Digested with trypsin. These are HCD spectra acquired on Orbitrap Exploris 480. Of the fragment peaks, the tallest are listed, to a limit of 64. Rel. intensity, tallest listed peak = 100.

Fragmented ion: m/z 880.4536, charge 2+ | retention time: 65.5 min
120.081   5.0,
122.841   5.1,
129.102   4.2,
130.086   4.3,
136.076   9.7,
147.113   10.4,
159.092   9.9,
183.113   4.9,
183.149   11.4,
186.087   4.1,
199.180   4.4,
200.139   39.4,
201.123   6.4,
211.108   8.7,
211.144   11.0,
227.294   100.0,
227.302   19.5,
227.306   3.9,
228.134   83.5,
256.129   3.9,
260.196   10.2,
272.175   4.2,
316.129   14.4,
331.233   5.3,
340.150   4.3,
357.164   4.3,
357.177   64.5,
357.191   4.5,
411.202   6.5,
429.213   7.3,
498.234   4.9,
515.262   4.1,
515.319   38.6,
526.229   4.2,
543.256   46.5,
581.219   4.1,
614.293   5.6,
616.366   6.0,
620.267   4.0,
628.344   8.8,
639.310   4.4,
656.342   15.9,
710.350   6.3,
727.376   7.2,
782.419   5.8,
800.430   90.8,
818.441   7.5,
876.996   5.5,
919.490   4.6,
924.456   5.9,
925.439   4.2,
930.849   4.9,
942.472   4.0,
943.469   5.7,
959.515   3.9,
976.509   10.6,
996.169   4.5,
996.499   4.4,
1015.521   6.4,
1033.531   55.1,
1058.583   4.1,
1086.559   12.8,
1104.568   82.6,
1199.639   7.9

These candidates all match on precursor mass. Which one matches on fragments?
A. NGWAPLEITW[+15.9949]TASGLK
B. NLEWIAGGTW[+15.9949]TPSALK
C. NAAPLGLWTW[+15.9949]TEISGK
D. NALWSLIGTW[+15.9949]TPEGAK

(B)

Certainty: 90%
Ion assignments:
800.43,y7-18
228.13,b2
1104.57,y11
357.18,b3
1033.53,y10
543.26,b4
200.14,a2
515.32,y5
656.34,b5
316.13,int EW
1086.56,y11-18
976.51,y9
147.11,y1
260.20,y2
159.09,imm W
628.34,a5
211.11,b2-17
1199.64,y12-18
818.44,y7
429.21,int LEW
727.38,b6
411.20,int LEW-18
1015.52,y10-18
710.35,b6-17
616.37,y6
924.46,b9-18
331.23,y3
919.49,y8
639.31,b5-17
340.15,b3-17
130.09,y1-17
925.44,b9-17
129.10,y1-18
526.23,b4-17
515.26,a4
186.09,int AGG
942.47,b9
256.13,int PSA